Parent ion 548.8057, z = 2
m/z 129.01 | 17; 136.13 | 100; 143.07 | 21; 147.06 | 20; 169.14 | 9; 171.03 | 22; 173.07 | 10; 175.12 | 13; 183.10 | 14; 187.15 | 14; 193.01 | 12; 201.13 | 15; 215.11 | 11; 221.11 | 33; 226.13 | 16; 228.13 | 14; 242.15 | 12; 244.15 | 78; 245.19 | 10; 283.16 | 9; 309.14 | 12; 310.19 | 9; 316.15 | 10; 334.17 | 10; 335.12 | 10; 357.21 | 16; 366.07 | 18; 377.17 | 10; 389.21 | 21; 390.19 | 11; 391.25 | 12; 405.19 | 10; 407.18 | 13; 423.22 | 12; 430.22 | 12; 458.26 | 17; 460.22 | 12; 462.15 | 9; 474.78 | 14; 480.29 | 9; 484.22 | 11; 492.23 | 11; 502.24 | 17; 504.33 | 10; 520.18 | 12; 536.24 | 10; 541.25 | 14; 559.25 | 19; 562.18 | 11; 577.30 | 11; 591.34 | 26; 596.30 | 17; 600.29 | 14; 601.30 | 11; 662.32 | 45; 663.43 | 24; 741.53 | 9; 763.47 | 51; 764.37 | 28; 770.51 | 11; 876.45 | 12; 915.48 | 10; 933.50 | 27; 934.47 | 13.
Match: YGLTASFLPK (99%)
Chemical formula: C53H81N11O14 | Calculated mass: 1095.5964 Da | Intensity explained: 41% | Bond coverage: 9 of 9 | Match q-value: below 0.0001 | Source protein: L-glutamine synthetase (Tery_4681, Q10VS8) | Observed mass: 1095.597 Da
Peaks accounted for: 147.06 is y1, 193.01 is a2, 221.11 is b2, 226.13 is y2-H2O, 244.15 is y2, 316.15 is b3-H2O, 334.17 is b3, 357.21 is y3, 407.18 is a4, 504.33 is y4, 591.34 is y5, 662.32 is y6, 663.43 is y6 isotope, 763.47 is y7, 764.37 is y7 isotope, 876.45 is y8, 915.48 is y9-H2O, 933.50 is y9, 934.47 is y9 isotope

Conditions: The biological material was derived from Trichodesmium erythraeum IMS101. The digest was prepared with trypsin. Run on Orbitrap Fusion. Expect fragment mass errors of up to 0.5 m/z.